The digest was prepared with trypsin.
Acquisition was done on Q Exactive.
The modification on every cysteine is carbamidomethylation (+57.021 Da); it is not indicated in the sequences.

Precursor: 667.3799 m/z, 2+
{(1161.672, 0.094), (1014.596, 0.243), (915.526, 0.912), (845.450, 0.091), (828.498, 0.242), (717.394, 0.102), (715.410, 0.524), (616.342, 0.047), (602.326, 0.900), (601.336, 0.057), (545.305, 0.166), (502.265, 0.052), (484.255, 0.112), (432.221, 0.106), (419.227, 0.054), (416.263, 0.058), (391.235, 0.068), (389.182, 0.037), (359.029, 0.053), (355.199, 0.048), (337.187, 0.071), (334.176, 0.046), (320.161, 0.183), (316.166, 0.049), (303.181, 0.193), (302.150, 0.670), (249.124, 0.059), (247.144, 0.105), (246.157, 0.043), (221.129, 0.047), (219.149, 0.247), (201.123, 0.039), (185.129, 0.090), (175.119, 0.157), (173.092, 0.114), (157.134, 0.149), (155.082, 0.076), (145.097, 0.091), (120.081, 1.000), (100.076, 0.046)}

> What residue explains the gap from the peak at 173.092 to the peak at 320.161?
The step is 147.069; phenylalanine (F) has residue mass 147.068 and matches it.

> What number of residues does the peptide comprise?
Peptide length = 13 residues.

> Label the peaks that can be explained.
y1 175.119 | y2 246.157 | y3 303.181 | y4 432.221 | y5 545.305 | y6 602.326 | y7 715.410 | y8 828.498 | y9 915.526 | y10 1014.596 | y11 1161.672 | b2 173.092 | b3 320.161 | b4 419.227 | b2-H2O 155.082 | b3-H2O 302.150 | b6-H2O 601.336 | a2 145.097 | a4 391.235 | internal SL 201.123 | internal FV-CO 219.149 | internal TF-CO 221.129 | internal FV 247.144 | internal TF 249.124 | internal FVS-H2O 316.166 | internal FVS 334.176 | F immonium 120.081

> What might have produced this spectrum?
ATFVSLLGLEGAR
Confidence: 99%
Other possibilities: none

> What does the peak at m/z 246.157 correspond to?
m/z 246.157 is y2: the last 2 residues (AR), charge 1+.

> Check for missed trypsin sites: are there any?
None present.

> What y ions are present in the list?
y1, y2, y3, y4, y5, y6, y7, y8, y9, y10 and y11.

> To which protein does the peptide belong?
Geranylgeranyl diphosphate synthase (Pden_0399, A1AZ19), residues 239 to 251.